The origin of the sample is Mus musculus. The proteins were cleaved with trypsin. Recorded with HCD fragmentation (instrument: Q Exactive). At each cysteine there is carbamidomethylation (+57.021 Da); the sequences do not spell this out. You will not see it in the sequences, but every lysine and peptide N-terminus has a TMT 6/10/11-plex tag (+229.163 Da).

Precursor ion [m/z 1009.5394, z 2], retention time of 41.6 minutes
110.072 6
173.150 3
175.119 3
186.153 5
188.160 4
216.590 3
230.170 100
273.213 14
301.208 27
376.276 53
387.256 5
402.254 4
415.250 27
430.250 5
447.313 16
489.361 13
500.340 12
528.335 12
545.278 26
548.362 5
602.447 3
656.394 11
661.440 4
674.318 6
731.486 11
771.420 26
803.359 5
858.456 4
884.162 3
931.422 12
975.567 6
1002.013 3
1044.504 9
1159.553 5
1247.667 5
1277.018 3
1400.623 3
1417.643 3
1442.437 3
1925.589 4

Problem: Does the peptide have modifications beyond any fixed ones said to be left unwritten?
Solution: No reportable modification.

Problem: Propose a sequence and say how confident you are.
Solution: ANLQDSGEQDELLK
Certainty: 0.90

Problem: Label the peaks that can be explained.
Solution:
* 230.170 = whole tag
* 273.213 = a1
* 301.208 = b1
* 376.276 = y1
* 387.256 = a2
* 415.250 = b2
* 489.361 = y2
* 500.340 = a3
* 528.335 = b3
* 602.447 = y3
* 656.394 = b4
* 731.486 = y4
* 771.420 = b5
* 858.456 = b6
* 1247.667 = y9

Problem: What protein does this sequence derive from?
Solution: Nitric oxide synthase 1 (Nos1, Q9Z0J4), residues 189 to 202.